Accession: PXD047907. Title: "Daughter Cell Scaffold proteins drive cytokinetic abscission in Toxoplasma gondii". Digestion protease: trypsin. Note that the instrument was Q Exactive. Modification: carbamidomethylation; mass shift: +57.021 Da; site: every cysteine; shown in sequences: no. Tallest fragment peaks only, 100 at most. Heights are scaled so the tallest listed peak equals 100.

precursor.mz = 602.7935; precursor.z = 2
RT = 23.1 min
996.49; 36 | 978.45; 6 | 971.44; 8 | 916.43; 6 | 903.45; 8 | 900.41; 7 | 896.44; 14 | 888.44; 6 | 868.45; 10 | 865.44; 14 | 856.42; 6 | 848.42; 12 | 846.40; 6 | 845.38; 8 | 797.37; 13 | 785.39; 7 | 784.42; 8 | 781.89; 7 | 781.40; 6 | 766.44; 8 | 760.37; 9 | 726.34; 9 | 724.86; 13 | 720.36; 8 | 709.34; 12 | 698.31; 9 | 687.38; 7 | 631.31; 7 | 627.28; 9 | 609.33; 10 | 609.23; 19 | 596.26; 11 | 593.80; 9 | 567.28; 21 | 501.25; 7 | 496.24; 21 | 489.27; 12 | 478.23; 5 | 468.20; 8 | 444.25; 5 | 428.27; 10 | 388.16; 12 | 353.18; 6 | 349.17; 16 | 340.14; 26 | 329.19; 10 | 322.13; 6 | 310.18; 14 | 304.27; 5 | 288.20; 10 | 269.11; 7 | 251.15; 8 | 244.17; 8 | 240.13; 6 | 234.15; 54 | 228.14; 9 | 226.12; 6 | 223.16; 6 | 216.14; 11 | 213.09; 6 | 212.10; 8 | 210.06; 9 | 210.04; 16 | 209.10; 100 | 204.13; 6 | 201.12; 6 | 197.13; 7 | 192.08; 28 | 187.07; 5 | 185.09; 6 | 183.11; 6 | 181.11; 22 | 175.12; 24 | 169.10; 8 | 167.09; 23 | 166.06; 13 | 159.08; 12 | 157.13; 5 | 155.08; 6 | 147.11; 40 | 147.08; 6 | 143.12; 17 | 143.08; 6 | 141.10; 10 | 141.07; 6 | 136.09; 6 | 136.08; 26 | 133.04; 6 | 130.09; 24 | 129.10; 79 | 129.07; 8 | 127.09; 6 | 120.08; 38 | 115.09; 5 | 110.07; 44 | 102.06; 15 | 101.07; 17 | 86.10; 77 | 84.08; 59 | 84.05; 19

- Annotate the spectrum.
  147.11 y1 +K, 234.15 y2 +S, 349.17 y3 +D, 496.24 y4 +F, 609.33 y5 +L, 865.44 y7 +QQ, 996.49 y8 +M, 567.28 y9++ +H, 209.10 b2 +AH, 340.14 b3 +M, 468.20 b4 +Q, 596.26 b5 +Q, 709.34 b6 +L, 856.42 b7 +F, 971.44 b8 +D, 129.10 y1-H2O, 130.09 y1-NH3, 216.14 y2-H2O, 478.23 y4-H2O, 720.36 y6-NH3, 848.42 y7-NH3, 322.13 b3-H2O, 181.11 a2, 269.11 internal HM, 388.16 internal MQQ, 501.25 internal MQQL, 84.05 immonium Q-NH3, 84.08 immonium K-NH3, 86.10 immonium L/I, 101.07 immonium Q, 110.07 immonium H, 120.08 immonium F

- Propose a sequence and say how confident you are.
  AHMQQLFDSK
Confidence in the match: 99%

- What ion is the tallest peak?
  mz=209.10; ion=b2; description=the first 2 residues (AH), charge 1+

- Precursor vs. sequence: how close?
  theoretical_mz=602.7926; error=+1.5 ppm.

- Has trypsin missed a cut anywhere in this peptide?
  No site was missed.

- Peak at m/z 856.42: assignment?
  The peak at m/z 856.42 is assigned to b7, which represents the first 7 residues (AHMQQLF), charge 1+.